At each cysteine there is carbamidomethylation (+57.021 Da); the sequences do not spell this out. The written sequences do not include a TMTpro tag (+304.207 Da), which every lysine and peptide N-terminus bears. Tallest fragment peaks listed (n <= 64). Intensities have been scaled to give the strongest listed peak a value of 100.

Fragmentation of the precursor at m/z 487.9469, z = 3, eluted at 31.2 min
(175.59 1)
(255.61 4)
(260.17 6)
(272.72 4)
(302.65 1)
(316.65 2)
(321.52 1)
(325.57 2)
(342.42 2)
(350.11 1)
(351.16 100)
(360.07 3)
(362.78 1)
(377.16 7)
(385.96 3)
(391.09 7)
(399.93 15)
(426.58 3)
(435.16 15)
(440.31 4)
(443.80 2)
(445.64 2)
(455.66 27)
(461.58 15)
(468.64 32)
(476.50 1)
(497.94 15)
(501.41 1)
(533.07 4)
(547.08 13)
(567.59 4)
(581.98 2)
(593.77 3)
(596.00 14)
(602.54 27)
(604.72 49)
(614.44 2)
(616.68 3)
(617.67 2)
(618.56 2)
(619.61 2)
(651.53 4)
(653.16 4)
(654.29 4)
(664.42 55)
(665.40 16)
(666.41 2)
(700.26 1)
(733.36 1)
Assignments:
455.66: precursor-H3PO4+++
Candidates:
#1 RGPRT[Phospho]PPLAI 95%
PTMs: phosphorylation on T5
Formula: C56[13C]7H110N17[15N]2O18P
Precursor error: -0.0 ppm
Matched intensity: 6%
Protein match: Zinc finger CCCH domain-containing protein 13 (Zc3h13, E9Q784)
Residues: 1105-1114
Neutral mass: 1460.819 Da

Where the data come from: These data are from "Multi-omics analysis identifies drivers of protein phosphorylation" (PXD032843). Sample species: Mus musculus. Conditions of this sample: strain: Collaborative Cross strains (mixed in multiplex); material: kidney; treatment: fasted 6 hours; extract: Fe-NTA phosphopeptide enrichment; multiplexed samples: male and female mice of 58 Collaborative Cross strains plus pooled reference. The digestion used Lys-C. Fragmented by CID. Low-resolution MS/MS; allow 0.5 m/z on fragment masses.